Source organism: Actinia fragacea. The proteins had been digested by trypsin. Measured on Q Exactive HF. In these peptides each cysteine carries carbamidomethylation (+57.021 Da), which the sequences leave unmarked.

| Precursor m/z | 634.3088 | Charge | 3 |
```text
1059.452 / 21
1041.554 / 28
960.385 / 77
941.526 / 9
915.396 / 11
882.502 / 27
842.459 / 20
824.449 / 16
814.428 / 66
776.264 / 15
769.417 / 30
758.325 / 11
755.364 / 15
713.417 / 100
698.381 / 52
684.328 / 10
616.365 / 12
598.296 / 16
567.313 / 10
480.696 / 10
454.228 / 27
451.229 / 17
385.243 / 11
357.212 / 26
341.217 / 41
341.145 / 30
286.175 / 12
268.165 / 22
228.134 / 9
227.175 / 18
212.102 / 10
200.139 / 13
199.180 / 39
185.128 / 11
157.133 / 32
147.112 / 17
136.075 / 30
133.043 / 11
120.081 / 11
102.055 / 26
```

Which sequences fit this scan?
1) AIEHFCSDVEPNELLK (0.99)

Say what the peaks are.
147.11 [y1 +K], 616.37 [y5], 713.42 [y6 +P], 357.21 [y6^2], 842.46 [y7 +E], 941.53 [y8 +V], 185.13 [b2 +AI], 451.23 [b4 +EH], 598.30 [b5 +F], 758.33 [b6 +C], 960.39 [b8 +SD], 480.70 [b8^2], 1059.45 [b9 +V], 824.45 [y7-H2O], 157.13 [a2], 286.18 [a3], 199.18 [internal LL-CO], 212.10 [internal PN], 227.18 [internal LL], 341.15 [internal EPN], 454.23 [internal PNEL], 567.31 [internal PNELL], 102.06 [immonium E], 120.08 [immonium F], 133.04 [immonium C(cam)]